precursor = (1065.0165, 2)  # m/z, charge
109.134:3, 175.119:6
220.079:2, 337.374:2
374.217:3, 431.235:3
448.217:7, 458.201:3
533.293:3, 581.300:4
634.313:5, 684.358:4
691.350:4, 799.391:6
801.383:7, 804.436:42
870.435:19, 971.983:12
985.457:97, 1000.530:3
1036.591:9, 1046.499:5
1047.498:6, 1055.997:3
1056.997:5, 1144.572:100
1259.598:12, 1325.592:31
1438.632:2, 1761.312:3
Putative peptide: ADLIDRADDPAGDLPYGAQR (very strong, 99%)
Formula: C90H141N27O33; Theoretical neutral mass: 2128.0185 Da; Precursor mass error: -0.0 ppm; Explained intensity: 82%; Backbone bonds with an ion: 9 of 19; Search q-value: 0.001; Precursor neutral mass: 2128.018 Da; Stretches of unproven order: A1-D2, L3-D5, R6-D8, P10-D13, P15-Y16, A18-Q19
Identified fragments: 175.119 = y1 | 374.217 = y3 | 431.235 = y4 | 691.350 = y6 | 804.436 = y7 | 1144.572 = y11 | 1259.598 = y12 | 801.383 = y15++ | 971.983 = y18++ | 870.435 = b8 | 985.457 = b9 | 1325.592 = b13 | 458.201 = int DRAD

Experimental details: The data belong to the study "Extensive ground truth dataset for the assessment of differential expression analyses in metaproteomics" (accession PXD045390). The digest was prepared with trypsin. Data were collected with HCD fragmentation on Orbitrap Exploris 480.